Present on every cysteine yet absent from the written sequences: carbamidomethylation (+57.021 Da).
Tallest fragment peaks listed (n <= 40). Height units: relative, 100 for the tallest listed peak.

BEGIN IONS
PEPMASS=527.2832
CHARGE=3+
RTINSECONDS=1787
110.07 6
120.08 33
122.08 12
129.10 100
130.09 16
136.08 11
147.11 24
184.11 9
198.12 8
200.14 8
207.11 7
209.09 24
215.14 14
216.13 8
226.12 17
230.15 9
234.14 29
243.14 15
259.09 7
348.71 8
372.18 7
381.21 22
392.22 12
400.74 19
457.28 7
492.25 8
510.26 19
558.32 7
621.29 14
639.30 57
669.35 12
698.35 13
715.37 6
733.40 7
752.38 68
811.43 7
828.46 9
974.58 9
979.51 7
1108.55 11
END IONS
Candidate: NKTKENILEEFSK (confidence 0.99)
Chemical formula: C69H114N18O24
Precursor mass error: +1.5 ppm
Explained intensity: 74%
Bond coverage: 11 of 12
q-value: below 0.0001
Protein: Heterogeneous nuclear ribonucleoprotein R (HNRNPR, O43390)
Residues whose order the peaks leave open: T3-K4
Explained peaks: {"y1+": 147.11, "y2+": 234.14, "y3+": 381.21, "y4+": 510.26, "y5+": 639.30, "y6+": 752.38, "y8+": 979.51, "y9+": 1108.55, "y11++": 669.35, "y12++": 733.40, "b6+": 715.37, "b7+": 828.46, "y1-H2O+": 129.10, "y1-NH3+": 130.09, "y2-H2O+": 216.13, "y4-H2O+": 492.25, "y5-H2O+": 621.29, "b2-NH3+": 226.12, "b6-NH3+": 698.35, "b7-NH3+": 811.43, "int(KT)": 230.15, "int(EE)": 259.09, "int(LEE)": 372.18, "immonium F": 120.08}

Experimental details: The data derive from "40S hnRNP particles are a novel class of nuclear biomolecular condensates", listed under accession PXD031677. Organism: Homo sapiens. Digested with trypsin.